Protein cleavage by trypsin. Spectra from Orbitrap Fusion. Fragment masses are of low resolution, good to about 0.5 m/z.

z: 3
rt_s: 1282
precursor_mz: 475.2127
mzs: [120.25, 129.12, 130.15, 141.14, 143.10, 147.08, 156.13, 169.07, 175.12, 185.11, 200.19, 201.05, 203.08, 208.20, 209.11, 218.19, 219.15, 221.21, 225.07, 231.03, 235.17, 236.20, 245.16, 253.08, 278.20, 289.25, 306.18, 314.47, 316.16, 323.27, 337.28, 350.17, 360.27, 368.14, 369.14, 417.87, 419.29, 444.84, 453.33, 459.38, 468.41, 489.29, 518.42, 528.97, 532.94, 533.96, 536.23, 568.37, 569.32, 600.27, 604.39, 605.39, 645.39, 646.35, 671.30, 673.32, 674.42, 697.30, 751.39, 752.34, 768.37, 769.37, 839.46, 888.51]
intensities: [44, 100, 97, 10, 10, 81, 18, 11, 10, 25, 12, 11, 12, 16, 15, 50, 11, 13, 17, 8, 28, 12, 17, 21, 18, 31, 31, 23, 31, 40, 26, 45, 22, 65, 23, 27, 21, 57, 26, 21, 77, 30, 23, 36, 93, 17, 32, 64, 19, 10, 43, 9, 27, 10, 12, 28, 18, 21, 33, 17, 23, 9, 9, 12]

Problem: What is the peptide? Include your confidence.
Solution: DDHPAHFDEAAAK
Confidence: 0.99

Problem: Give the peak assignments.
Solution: 147.08 y1 | 218.19 y2 | 289.25 y3 | 360.27 y4 | 489.29 y5 | 245.16 y5^2+ | 604.39 y6 | 751.39 y7 | 888.51 y8 | 444.84 y8^2+ | 528.97 y10^2+ | 231.03 b2 | 368.14 b3 | 536.23 b5 | 673.32 b6 | 337.28 b6^2+ | 468.41 b8^2+ | 532.94 b9^2+ | 568.37 b10^2+ | 129.12 y1-H2O | 200.19 y2-H2O | 350.17 b3-H2O | 459.38 b8-H2O^2+ | 203.08 a2 | 120.25 immonium F | 369.14 b3 isotope | 605.39 y6 isotope | 752.34 y7 isotope

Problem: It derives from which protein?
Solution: UPF0336 protein MSMEG_0948 (MSMEG_0948, A0QR13), residues 34 to 46.

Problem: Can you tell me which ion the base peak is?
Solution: m/z 129.12: y1-H2O, the last residue (K), charge 1+ after loss of water.

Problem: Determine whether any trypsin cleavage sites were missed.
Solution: Count: 0.

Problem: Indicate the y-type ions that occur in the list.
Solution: y1, y2, y3, y4, y5, y6, y7, y8 and y10.